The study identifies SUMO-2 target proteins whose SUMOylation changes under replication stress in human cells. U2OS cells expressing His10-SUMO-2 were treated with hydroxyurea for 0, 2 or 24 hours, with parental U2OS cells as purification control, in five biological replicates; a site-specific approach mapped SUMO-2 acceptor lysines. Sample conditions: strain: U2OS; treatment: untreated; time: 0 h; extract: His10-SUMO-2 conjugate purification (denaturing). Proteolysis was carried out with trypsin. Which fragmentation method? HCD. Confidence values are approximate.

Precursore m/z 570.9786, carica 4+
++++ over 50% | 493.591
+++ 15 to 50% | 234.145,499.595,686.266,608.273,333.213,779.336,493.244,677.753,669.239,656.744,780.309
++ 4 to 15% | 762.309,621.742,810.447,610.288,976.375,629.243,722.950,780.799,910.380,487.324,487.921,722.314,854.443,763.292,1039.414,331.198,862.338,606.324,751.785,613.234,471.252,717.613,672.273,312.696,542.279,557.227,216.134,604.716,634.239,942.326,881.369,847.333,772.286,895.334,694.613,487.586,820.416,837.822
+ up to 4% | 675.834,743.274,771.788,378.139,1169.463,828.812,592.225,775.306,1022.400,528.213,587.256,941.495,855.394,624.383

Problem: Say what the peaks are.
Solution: 234.145 -> y2, 333.213 -> y3, 493.244 -> y4, 608.273 -> y5, 722.314 -> y6, 779.336 -> y7, 910.380 -> y8, 1039.414 -> y9, 722.950 -> y18+++, 587.256 -> b5, 847.333 -> b7, 976.375 -> b8, 557.227 -> b9++, 621.742 -> b10++, 686.266 -> b11++, 751.785 -> b12++, 780.309 -> b13++, 216.134 -> y2-H2O, 762.309 -> y7-NH3, 1022.400 -> y9-NH3, 613.234 -> b10-NH3++, 677.753 -> b11-NH3++, 743.274 -> b12-NH3++, 771.788 -> b13-NH3++, 828.812 -> b14-NH3++, 772.286 -> b13-NH3++ 13C

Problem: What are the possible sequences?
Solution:
1. NSDRNMEEHEEMGNDC(+57.02)VSK [almost certain]

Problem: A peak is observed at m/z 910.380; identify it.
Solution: m/z: 910.380 | Ion: y8 | Description: the last 8 residues (MGNDCVSK), charge 1+

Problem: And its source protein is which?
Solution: Centromere protein C (CENPC, Q03188), residues 457 to 475.

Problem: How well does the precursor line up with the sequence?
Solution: The calculated m/z equals 570.9783; accordingly, the error equals +0.5 ppm.

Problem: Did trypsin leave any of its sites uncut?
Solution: n = 1; after R4.